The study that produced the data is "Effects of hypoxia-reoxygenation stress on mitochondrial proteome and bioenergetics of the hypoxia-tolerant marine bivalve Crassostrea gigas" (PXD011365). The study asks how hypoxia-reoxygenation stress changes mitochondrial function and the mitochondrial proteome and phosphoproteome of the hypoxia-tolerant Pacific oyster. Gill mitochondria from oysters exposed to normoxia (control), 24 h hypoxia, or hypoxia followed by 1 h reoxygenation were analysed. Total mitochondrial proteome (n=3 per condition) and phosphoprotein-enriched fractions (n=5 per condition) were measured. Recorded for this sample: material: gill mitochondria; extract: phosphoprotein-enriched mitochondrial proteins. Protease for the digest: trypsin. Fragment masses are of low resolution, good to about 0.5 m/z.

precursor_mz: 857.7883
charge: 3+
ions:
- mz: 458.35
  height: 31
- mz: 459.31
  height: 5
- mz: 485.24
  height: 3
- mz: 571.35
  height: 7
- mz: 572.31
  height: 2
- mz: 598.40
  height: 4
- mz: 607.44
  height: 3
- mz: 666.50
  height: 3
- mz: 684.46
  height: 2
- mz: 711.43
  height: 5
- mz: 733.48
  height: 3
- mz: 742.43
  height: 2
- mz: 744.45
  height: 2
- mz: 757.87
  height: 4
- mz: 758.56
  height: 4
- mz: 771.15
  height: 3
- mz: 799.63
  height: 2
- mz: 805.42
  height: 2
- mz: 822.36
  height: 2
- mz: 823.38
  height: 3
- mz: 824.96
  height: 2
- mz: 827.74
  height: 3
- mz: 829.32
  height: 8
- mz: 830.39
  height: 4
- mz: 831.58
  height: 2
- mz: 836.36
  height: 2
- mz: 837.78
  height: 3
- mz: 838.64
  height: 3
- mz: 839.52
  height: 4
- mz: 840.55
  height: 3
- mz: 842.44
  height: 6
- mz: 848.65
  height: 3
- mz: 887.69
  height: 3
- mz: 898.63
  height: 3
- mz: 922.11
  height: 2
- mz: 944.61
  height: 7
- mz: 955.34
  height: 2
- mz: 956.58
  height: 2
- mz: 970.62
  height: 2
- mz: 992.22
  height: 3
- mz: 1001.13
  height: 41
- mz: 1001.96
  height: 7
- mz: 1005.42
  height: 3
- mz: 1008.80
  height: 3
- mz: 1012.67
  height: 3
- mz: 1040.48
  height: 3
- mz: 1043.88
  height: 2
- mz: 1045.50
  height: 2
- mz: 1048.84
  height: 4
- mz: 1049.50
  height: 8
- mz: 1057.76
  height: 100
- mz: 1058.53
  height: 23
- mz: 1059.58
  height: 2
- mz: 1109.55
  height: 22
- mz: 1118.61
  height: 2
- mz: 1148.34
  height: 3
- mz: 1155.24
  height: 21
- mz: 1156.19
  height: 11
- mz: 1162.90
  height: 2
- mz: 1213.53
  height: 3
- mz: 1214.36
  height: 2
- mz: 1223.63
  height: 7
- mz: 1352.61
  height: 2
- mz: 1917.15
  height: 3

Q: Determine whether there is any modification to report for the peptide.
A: No.

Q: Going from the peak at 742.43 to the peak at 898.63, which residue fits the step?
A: A difference of 156.20 is observed; it matches arginine (R), residue mass 156.10.

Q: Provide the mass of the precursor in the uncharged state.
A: 2570.343 Da, from (m/z − 1.00728) × 3.

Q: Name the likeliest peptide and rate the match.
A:
1. DVEVLEGRPQYVEMAGNLIPITK [confident]

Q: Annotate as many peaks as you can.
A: 458.35: y4, 571.35: y5, 684.46: y6, 1008.80: y18²⁺, 742.43: b7, 898.63: b8, 757.87: b13²⁺, 823.38: b14²⁺, 887.69: b16²⁺, 1001.13: b18²⁺, 1162.90: b21²⁺, 666.50: y6-H2O, 838.64: y8-NH3, 1049.50: b19-NH3²⁺, 1057.76: y10 or b19²⁺, 459.31: y4 13C, 572.31: y5 13C

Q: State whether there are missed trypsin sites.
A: Zero missed sites.

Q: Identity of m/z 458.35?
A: m/z 458.35 = y4; the last 4 residues (PITK), charge 1+.